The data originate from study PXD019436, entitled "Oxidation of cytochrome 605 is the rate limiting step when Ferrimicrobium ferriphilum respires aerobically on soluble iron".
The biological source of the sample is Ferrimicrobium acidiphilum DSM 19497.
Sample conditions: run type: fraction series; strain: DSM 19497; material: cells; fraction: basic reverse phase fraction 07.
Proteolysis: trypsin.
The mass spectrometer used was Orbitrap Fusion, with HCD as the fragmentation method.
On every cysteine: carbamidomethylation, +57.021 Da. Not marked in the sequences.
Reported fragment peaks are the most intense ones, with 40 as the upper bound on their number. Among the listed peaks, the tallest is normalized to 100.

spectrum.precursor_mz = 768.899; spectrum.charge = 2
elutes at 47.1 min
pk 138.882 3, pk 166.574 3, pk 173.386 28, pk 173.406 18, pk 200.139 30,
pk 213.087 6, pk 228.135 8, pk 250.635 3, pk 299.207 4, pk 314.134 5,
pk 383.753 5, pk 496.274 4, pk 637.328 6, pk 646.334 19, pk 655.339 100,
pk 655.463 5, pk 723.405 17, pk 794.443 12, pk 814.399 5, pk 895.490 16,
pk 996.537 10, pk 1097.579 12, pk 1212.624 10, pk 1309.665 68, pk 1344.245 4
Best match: not identified
Observed mass: 1535.783 Da